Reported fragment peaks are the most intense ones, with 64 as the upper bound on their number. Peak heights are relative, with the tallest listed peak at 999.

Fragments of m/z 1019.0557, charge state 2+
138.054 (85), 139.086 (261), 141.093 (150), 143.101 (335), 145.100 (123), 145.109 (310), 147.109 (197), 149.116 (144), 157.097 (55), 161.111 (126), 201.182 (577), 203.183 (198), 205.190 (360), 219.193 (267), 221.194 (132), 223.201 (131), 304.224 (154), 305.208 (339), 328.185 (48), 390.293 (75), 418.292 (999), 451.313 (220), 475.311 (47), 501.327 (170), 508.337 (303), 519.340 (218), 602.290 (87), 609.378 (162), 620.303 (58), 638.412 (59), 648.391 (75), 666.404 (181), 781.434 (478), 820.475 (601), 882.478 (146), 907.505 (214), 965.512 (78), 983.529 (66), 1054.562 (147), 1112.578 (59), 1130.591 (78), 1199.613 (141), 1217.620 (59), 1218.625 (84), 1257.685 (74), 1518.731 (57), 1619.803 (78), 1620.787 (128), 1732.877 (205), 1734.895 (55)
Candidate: (+304.21)-LTFDTTFSPNTGK(+304.21) (confident)
Modifications: an iTRAQ 8-plex tag on the N-terminus and an iTRAQ 8-plex tag on K13; Calculated mass: 2036.1040 Da; Share of listed intensity explained: 52%; Bond coverage: 11 of 12; Observed mass: 2036.097 Da
What each peak is: 305.208: cleaved tag, 390.293: a1, 418.292: b1, 451.313: y1, 501.327: b2-18, 508.337: y2, 519.340: b2, 609.378: y3, 638.412: a3, 648.391: b3-18, 666.404: b3, 781.434: b4, 820.475: y5, 882.478: b5, 907.505: y6, 965.512: b6-18, 983.529: b6, 1112.578: b7-18, 1130.591: b7, 1199.613: b8-18, 1217.620: b8, 1218.625: b8 M+1, 1619.803: y12

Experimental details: Proteolysis was carried out with trypsin. Data were collected on Q Exactive.